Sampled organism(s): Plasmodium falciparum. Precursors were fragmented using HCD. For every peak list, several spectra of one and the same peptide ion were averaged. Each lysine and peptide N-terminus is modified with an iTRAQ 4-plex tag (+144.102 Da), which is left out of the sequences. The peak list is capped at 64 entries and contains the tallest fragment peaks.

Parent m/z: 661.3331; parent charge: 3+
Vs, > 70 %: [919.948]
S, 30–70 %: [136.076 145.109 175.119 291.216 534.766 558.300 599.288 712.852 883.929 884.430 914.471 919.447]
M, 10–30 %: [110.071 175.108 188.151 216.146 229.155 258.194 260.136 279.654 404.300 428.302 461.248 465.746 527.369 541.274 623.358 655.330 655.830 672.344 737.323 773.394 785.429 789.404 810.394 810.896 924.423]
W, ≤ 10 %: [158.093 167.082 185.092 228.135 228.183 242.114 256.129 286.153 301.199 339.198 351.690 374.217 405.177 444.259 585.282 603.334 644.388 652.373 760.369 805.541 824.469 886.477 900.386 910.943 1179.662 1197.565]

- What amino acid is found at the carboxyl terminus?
  It is arginine (R).

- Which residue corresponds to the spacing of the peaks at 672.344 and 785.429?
  The interval measures 113.085 and matches leucine or isoleucine (L/I), residue mass 113.084.

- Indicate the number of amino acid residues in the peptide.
  Residues: 16.

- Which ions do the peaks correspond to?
  intact tag = 145.109, y1-NH3 = 158.093, internal PS-H2O = 167.082, y1 = 175.119, internal PS = 185.092, a1 = 188.151, b1 = 216.146, internal LN = 228.135, internal PSA = 256.129, y5²⁺ = 279.654, y2-NH3 = 286.153, b5²⁺ = 339.198, y3 = 374.217, y4 = 461.248, b8²⁺ = 534.766, y5-NH3 = 541.274, y5 = 558.300, b9²⁺ = 599.288, parent-H2O³⁺ = 655.330, b10²⁺ = 655.830, y6 = 672.344, b11²⁺ = 712.852, y7 = 785.429, b6-NH3 = 789.404, y14²⁺ = 810.394, y14²⁺ isotope = 810.896, y15²⁺ = 883.929, y15²⁺ isotope = 884.430, y8 = 914.471, b9 = 1197.565

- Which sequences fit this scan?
  AFTGREFDELNPSAQR
How sure: 0.99

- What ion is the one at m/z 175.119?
  m/z 175.119 is due to y1, that is, the last residue (R), charge 1+.

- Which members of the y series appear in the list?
  y1, y3, y4, y5, y6, y7, y8, y14 and y15.

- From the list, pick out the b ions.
  b1, b5, b8, b9, b10 and b11.